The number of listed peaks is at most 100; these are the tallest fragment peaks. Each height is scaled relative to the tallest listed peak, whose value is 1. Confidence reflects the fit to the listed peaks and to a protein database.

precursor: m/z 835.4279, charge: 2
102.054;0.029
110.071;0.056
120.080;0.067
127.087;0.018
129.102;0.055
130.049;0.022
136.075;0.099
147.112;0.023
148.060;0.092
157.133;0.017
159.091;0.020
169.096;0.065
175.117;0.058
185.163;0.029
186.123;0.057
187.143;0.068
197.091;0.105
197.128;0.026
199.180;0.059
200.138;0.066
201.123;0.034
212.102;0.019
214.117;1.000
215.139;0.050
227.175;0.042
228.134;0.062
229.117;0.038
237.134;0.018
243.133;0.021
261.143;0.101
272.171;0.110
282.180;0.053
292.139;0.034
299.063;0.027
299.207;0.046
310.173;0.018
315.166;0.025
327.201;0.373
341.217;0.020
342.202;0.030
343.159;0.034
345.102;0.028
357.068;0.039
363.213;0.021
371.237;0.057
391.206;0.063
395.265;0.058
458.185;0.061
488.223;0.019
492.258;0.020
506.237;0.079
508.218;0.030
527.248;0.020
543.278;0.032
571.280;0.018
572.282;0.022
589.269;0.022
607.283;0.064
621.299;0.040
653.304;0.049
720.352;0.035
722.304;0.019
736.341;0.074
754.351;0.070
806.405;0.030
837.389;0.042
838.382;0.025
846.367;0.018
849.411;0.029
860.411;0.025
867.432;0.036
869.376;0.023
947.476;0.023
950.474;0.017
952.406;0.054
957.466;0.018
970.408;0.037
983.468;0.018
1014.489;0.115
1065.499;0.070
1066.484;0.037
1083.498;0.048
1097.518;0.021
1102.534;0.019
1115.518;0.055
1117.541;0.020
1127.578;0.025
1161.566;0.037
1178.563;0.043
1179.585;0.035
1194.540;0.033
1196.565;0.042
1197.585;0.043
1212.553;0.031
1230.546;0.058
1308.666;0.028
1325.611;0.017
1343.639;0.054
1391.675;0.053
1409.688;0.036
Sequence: VNIIDTPGHVDFTIE
Conf.: very strong
Molecular formula: C75H116N18O25
Mass error: +3.2 ppm
Observed mass: 1668.841 Da
Order not shown by the fragments: V1-N2, P7-G8, V10-D11
Assigned peaks: {"imm(E)": 102.054, "imm(H)": 110.071, "imm(F)": 120.080, "y1-H2O+": 130.049, "y1+": 148.060, "a2+": 186.123, "int(TI-CO)": 187.143, "b2-NH3+": 197.091, "int(TI-H2O)": 197.128, "int(II-CO)": 199.180, "int(NI-CO)": 200.138, "int(ID-CO)": 201.123, "b2+": 214.117, "int(TI)": 215.139, "int(II)": 227.175, "int(NI)": 228.134, "int(ID)": 229.117, "int(HV)": 237.134, "y2-H2O+": 243.133, "y2+": 261.143, "int(PGH)": 292.139, "a3+": 299.207, "b3-NH3+": 310.173, "b3+": 327.201, "int(NII)": 341.217, "int(IID)": 342.202, "int(PGHV)": 391.206, "b11-H2O++": 572.282, "int(PGHVDF)": 653.304, "y7+": 860.411, "b9+": 947.476, "y9+": 1014.489, "y10-H2O+": 1097.518, "y10+": 1115.518, "b11+": 1161.566, "y11-H2O+": 1212.553, "y11+": 1230.546, "b12+": 1308.666, "y12-H2O+": 1325.611, "y12+": 1343.639, "b13-H2O+": 1391.675, "b13+": 1409.688}

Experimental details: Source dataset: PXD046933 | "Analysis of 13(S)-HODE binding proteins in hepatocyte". Taxonomy: Mus musculus. Conditions of this sample: material: primary hepatocyte lysate; treatment: biotin control bait; extract: streptavidin pull-down, eluted with 13(S)-HODE. Digestion protease: trypsin. Measurements were performed with Q Exactive HF-X as the instrument.